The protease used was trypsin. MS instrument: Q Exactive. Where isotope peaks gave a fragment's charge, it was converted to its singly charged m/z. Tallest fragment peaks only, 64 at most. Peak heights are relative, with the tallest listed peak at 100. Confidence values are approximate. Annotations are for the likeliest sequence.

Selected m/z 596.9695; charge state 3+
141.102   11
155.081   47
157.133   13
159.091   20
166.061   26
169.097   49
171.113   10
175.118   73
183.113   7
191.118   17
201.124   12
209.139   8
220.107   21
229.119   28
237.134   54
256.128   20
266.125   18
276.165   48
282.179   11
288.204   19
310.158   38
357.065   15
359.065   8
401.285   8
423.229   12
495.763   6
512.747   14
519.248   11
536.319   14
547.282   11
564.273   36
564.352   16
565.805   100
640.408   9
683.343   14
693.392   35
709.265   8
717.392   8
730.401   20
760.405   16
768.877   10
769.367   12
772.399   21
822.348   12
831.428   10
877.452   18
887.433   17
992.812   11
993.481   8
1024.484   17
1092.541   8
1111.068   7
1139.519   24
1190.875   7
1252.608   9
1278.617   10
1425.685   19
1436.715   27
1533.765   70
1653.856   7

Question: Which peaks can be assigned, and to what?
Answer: 175.12 (y1 +R) | 772.40 (y6) | 887.43 (y7 +D) | 1024.48 (y8 +H) | 512.75 (y8^2+) | 1139.52 (y9 +D) | 1252.61 (y10 +I) | 683.34 (y11^2+ +I) | 1436.72 (y12 +A) | 1533.77 (y13 +P) | 155.08 (b2 +GP) | 256.13 (b3 +T) | 282.18 (internal PAI)

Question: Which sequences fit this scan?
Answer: GPTPAIIDHDSTFYVR
Probability: 99%
Also possible: -

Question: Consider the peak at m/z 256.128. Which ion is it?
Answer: Peak m/z 256.128 -> b3: the first 3 residues (GPT), charge 1+.

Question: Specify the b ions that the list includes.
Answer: b2 and b3.

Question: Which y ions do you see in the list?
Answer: y1, y6, y7, y8, y9, y10, y11, y12 and y13.

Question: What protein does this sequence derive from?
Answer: Dimethylglycine dehydrogenase, mitochondrial (CELE_Y37E3.17, A0A486WWC6), residues 275 to 290.